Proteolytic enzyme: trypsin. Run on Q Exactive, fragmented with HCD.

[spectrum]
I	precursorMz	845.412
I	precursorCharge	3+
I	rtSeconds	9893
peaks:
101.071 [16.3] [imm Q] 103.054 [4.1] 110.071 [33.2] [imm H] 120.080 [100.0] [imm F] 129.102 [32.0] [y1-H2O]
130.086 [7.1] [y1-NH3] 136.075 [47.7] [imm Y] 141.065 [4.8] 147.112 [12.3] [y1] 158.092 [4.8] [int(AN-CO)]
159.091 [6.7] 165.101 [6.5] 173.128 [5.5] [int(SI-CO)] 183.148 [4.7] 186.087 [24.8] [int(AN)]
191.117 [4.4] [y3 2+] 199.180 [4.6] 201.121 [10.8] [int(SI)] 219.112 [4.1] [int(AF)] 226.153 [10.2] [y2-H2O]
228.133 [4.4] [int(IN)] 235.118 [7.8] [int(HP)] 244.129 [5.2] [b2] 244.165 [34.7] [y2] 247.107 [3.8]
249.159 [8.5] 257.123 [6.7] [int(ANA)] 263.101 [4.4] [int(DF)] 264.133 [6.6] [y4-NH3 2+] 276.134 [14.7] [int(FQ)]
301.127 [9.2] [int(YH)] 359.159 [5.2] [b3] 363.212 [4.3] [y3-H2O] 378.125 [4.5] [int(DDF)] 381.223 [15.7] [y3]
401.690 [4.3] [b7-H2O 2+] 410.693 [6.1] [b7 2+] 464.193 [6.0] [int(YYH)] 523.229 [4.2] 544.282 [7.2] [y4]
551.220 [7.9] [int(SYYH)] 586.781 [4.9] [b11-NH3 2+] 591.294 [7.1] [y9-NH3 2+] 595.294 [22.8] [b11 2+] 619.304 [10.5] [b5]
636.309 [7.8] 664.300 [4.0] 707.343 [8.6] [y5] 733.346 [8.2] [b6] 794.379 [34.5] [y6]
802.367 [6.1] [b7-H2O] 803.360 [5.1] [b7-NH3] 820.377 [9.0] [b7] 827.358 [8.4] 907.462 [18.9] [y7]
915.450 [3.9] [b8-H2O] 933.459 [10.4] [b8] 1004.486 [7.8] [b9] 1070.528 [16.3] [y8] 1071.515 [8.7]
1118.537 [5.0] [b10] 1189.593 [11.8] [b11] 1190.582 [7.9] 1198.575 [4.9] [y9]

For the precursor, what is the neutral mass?
It comes to 2533.214 Da, via (m/z − 1.00728) × 3.

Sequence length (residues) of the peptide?
Number of residues: 21.

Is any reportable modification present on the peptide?
Modifications to report: none.

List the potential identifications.
KDDFINSIANAFQYISYYHPK
How sure: 99%

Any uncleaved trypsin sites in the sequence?
1 (after K1).